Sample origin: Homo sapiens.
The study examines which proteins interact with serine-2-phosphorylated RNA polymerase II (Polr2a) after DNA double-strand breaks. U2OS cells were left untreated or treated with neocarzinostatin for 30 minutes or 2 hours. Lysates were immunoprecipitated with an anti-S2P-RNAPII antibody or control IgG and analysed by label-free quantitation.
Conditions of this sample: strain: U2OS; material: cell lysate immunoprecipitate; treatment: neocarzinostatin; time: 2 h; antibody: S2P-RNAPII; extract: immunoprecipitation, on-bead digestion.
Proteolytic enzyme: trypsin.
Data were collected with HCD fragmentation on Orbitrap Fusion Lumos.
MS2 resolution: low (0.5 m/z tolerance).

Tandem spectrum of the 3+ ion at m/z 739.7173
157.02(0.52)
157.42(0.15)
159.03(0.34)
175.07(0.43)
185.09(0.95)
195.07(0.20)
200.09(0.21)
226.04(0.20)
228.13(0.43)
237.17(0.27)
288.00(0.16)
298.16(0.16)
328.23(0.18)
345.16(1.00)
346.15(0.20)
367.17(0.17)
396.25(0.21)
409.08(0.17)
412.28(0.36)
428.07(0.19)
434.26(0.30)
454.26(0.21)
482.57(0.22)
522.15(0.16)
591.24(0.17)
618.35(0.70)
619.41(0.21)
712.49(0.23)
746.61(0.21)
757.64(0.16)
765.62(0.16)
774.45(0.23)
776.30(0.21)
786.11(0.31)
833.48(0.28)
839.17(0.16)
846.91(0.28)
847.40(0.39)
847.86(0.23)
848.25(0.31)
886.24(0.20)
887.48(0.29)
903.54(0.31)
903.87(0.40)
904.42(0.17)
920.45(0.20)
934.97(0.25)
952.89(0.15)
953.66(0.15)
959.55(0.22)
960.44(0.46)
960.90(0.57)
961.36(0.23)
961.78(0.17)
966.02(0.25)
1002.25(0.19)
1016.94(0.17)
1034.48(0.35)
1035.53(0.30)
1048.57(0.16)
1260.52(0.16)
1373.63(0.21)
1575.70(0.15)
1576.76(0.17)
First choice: ALLNIYRNPQNSSQSADGLR (0.99)
Mods: none
Monoisotopic mass: 2216.1298 Da
Protein match: Splicing factor U2AF 35 kDa subunit (U2AF1, Q01081)
Species: Homo sapiens
Precursor neutral mass: 2216.130 Da
Peptide ends: one end was not made by the enzyme
Interpreted peaks: [(157.02, "y1-H2O or a2"), (175.07, "y1"), (185.09, "b2"), (298.16, "b3"), (328.23, "y3-NH3"), (345.16, "y3"), (412.28, "b4"), (618.35, "y6"), (619.41, "y6 M+1"), (765.62, "y14^2"), (833.48, "y8"), (847.40, "y15^2"), (903.87, "y16^2"), (920.45, "y9"), (960.90, "y17^2"), (1016.94, "y18^2"), (1034.48, "y10"), (1373.63, "y13")]